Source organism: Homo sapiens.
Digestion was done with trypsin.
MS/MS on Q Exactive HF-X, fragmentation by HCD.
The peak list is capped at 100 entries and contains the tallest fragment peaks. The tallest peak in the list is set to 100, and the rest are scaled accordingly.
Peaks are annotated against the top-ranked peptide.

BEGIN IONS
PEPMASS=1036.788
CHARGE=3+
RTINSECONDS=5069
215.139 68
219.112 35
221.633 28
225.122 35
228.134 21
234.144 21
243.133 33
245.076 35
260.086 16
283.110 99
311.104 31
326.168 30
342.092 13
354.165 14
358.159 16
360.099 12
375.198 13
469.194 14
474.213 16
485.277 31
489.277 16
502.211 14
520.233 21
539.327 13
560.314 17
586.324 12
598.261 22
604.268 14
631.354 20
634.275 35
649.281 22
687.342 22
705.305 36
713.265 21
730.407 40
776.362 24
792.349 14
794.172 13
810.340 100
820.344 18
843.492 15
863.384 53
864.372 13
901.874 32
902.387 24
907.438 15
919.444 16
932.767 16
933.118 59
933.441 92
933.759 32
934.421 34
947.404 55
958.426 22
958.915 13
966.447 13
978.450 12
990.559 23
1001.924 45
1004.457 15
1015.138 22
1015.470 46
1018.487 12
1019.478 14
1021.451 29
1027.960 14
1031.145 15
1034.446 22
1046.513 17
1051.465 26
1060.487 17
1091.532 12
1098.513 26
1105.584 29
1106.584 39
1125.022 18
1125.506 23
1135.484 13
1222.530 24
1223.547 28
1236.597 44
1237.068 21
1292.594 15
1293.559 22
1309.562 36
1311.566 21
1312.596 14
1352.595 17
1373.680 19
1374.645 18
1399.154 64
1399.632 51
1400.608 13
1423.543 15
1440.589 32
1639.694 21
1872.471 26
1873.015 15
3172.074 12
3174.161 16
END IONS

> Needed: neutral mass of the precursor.
3107.342 Da, calculated as (m/z − 1.00728) × 3.

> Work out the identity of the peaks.
- y2 +SK, 234.14
- y5 +GND, 520.23
- y6 +N, 634.28
- y7 +A, 705.31
- y8 +A, 776.36
- y9 +S, 863.38
- y10 +A, 934.42
- y11 +S, 1021.45
- y12 +N, 1135.48
- y13 +S, 1222.53
- y14 +S, 1309.56
- y15 +M, 1440.59
- b3 +GSD, 260.09
- b5 +EL, 502.21
- b6 +F, 649.28
- b13, 1311.57
- b13-H2O, 1293.56

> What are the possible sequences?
{"GSDELFSTCVTNGPFIMSSNSASAANGNDSK": "99%"}

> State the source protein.
Polypyrimidine tract-binding protein 1 (PTBP1, P26599), residues 15 to 45.

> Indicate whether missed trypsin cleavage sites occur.
Count: 0.